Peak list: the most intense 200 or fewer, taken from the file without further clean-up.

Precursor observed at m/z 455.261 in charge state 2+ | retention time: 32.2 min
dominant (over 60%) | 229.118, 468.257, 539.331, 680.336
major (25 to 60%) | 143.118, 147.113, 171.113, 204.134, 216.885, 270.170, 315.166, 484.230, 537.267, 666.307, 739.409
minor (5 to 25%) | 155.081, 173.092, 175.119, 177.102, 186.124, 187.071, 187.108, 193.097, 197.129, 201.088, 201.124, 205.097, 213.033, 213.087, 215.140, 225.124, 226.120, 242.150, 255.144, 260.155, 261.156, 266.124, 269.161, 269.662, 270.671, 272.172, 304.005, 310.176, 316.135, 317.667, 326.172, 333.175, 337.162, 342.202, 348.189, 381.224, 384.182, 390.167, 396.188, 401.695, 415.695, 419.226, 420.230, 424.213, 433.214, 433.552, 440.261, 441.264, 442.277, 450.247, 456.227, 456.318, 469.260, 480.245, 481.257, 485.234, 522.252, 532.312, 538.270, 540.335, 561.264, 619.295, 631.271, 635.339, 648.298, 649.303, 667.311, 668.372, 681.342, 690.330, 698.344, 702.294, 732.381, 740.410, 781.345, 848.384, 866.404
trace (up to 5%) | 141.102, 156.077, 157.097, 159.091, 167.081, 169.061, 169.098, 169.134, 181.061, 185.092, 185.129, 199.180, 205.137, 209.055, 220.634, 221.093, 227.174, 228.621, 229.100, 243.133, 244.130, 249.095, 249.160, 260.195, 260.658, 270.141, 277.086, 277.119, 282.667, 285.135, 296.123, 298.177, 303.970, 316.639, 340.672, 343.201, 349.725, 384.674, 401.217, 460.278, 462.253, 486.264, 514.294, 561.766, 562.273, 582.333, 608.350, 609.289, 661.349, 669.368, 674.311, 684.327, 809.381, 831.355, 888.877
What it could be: {"AVAEPAVPR": "near certain, 99%"}
Chemical formula: C40H68N12O12
Theoretical neutral mass: 908.5080 Da
Explained intensity: 19%
Protein's organism: Bos taurus
Observed mass: 908.507 Da
Order not fixed by the main ion series: A1-V2, A6-V7
Annotated peaks: 143.118 a2, 171.113 b2, 175.119 y1, 242.150 b3, 255.144 y2-NH3, 270.170 y5²⁺, 270.671 y5²⁺ isotope, 272.172 y2, 442.277 y4, 539.331 y5, 540.335 y5 isotope, 668.372 y6, 739.409 y7, 740.410 y7 isotope
Likely also present: ELRSPDEGFEGK, charge 3, m/z 455.22; its peaks: 147.113 y1, 204.134 y2, 243.133 b2, 333.175 y3, 480.245 y4, 486.264 b4, 537.267 y5, 666.307 y6, 698.344 b6

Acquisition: The sample was obtained from Bos taurus. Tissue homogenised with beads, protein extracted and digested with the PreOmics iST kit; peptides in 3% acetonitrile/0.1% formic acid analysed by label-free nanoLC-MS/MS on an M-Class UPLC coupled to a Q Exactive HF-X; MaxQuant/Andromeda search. Conditions of this sample: material: hypothalamic arcuate nucleus. Proteolysis was carried out with trypsin. Precursors were fragmented using HCD.